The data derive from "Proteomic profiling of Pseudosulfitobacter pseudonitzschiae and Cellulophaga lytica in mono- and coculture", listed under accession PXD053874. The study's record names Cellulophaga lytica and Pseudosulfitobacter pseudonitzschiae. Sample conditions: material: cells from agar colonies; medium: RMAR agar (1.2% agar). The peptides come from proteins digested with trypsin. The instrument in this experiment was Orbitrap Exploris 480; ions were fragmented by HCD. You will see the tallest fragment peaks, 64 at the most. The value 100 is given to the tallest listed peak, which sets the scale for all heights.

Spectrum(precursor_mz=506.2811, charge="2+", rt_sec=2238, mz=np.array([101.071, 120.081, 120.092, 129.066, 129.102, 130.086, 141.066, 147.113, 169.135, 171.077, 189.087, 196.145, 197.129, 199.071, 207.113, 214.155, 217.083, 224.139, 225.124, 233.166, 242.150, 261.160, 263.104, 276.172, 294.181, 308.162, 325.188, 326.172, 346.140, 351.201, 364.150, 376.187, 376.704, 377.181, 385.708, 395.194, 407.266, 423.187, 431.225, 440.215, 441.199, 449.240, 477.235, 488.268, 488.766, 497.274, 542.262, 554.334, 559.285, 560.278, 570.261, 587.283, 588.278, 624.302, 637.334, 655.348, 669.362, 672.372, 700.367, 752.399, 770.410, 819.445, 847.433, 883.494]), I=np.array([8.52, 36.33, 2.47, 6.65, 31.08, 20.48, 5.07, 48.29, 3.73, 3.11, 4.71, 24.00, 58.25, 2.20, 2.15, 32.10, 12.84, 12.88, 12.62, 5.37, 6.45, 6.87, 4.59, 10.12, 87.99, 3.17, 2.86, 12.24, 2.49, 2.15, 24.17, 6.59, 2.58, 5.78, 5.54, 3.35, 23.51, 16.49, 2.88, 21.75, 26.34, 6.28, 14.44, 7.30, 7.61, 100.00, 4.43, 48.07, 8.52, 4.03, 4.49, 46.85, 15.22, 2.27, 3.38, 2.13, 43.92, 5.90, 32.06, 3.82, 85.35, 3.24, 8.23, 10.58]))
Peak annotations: 101.071 is a1; 120.081 is F immonium; 129.102 is y1-H2O; 130.086 is y1-NH3; 147.113 is y1; 189.087 is internal TD-CO; 199.071 is internal TD-H2O; 214.155 is a2; 217.083 is internal TD; 224.139 is b2-H2O; 225.124 is b2-NH3; 233.166 is internal FI-CO; 242.150 is b2; 261.160 is internal FI; 263.104 is internal DF; 276.172 is y2-H2O; 294.181 is y2; 325.188 is b3-H2O; 326.172 is b3-NH3; 346.140 is internal TDF-H2O; 364.150 is internal TDF; 376.187 is internal DFI; 376.704 is y6-H2O(2+); 385.708 is y6(2+); 407.266 is y3; 440.215 is b4-H2O; 441.199 is b4-NH3; 477.235 is internal LTDF; 497.274 is prec-H2O(2+); 554.334 is y4; 587.283 is b5-H2O; 669.362 is y5; 700.367 is b6-H2O; 752.399 is y6-H2O; 770.410 is y6; 847.433 is b7-H2O; 883.494 is y7
Putative peptide: QLTDFIFK
ID confidence: 99%
Alternative assignments: none
Modifications: none; Monoisotopic mass: 1010.5437 Da; Precursor error: +3.9 ppm; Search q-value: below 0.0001; Source protein: Regulatory protein TetR (Celly_0088, F0RFW3); Location: 180-187; Taxon: Cellulophaga lytica; Observed mass: 1010.548 Da; Stretches of unproven order: none